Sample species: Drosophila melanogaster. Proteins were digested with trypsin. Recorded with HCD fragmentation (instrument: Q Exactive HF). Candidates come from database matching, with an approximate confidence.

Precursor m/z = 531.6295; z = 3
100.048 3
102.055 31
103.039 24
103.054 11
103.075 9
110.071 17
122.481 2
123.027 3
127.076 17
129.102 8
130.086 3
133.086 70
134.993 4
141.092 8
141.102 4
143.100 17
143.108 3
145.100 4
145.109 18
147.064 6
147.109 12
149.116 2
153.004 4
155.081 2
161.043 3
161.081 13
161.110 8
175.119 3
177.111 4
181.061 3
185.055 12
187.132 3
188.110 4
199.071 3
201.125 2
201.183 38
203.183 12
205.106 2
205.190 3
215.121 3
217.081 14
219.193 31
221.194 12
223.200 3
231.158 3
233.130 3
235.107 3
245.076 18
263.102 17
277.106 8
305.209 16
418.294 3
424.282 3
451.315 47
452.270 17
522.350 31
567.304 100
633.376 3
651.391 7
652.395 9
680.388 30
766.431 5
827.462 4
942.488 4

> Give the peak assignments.
451.32 -> y1; 522.35 -> y2; 651.39 -> y3; 766.43 -> y4; 452.27 -> b1; 567.30 -> b2; 680.39 -> b3; 827.46 -> b4; 942.49 -> b5; 633.38 -> y3-H2O; 424.28 -> a1; 652.40 -> a3; 102.06 -> E immonium; 305.21 -> cleaved tag

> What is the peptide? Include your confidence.
(+304.21)-FDLFDEAK(+304.21) (99%)

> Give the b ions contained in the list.
b1, b2, b3, b4 and b5.

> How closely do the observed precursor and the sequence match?
Calculation gives m/z 531.6309, hence an error of -2.5 ppm.

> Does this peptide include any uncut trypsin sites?
No missed cleavages.